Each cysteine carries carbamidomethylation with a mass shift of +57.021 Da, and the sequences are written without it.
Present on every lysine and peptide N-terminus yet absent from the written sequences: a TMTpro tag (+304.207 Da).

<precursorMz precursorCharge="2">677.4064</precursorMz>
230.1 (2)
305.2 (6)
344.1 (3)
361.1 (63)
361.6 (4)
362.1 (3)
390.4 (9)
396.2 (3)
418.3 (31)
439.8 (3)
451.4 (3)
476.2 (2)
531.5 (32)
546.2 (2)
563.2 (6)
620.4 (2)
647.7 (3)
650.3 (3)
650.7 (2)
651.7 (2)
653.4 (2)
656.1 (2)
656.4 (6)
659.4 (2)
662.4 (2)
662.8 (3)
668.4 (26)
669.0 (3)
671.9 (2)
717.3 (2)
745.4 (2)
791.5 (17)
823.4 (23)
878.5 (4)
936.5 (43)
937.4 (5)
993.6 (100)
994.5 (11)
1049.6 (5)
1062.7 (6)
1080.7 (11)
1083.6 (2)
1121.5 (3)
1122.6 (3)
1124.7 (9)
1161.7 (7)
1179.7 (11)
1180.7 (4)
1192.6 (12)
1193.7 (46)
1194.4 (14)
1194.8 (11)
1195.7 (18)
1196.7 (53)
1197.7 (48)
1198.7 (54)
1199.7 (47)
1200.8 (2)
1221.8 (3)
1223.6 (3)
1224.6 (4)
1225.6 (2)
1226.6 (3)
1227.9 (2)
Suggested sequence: LLFLSDSVR (confidence 0.99)
Modified residues: only the fixed ones; Chemical formula: C56[13C]7H105N13[15N]2O17; Calculated monoisotopic mass: 1352.7988 Da; Share of listed intensity explained: 51%; Backbone bonds with an ion: 7 of 8; Neutral mass: 1352.798 Da; Order not shown by the fragments: F3-L4
Marked peaks: y3-NH3 = 344.1 | y3 = 361.1 | a1 = 390.4 | b1 = 418.3 | y4 = 476.2 | b2 = 531.5 | y5-NH3 = 546.2 | y5 = 563.2 | precursor-H2O²⁺ = 668.4 | b4 = 791.5 | y7 = 823.4 | b5 = 878.5 | y8 = 936.5 | y8 M+1 = 937.4 | b6 = 993.6 | b6 M+1 = 994.5 | b7-H2O = 1062.7 | b7 = 1080.7 | b8-H2O = 1161.7 | b8 = 1179.7 | b8 M+1 = 1180.7

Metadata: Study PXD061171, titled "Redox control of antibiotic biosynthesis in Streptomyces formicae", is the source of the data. In terms of species, the sample is from Streptomyces formicae. Recorded for this sample: material: whole-cell biomass; medium: SFM agar; time: 5 days growth. Proteins were subjected to digestion with trypsin. Fragmentation was carried out by CID, with Orbitrap Eclipse as the instrument. Expect fragment mass errors of up to 0.5 m/z.